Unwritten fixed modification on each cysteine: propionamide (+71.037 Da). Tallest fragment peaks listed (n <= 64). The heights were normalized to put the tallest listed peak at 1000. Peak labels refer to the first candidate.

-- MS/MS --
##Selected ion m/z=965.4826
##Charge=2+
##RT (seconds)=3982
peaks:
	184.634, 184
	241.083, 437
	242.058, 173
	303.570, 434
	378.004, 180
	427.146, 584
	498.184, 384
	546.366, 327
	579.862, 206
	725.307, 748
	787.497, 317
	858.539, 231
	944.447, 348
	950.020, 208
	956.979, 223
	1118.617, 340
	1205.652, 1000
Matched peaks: 546.366 -> y5; 787.497 -> y7; 858.539 -> y8; 1118.617 -> y10; 1205.652 -> y11; 241.083 -> b2; 427.146 -> b4; 498.184 -> b5; 725.307 -> b7; 956.979 -> precursor-17^2
Rank 1: [Gln->pyro-Glu]-QEEGANLSMEALQASLKK
Conf.: 90%
Molecular formula: C81H136N22O30S
Monoisotopic mass: 1928.9513 Da
Mass error: -0.4 ppm
Share of listed intensity explained: 73%
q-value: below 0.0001
Protein: Solute carrier family 22 member 6 (SLC22A6, Q864Z3)
Protein positions: 298-315
Neutral mass: 1928.951 Da
Order not fixed by the main ion series: Q1-E2, E3-G4, N6-L7, M9-E10, L12-Q13, A14-K18

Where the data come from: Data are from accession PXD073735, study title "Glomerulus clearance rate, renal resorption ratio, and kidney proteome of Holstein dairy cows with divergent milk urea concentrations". Origin (species): Bos taurus. Recorded for this sample: strain: German Holstein; material: kidney cortex and medulla; medium: total mixed ration, 15% crude protein. Proteolytic enzyme: trypsin. Tandem mass spectra were obtained on Q Exactive HF.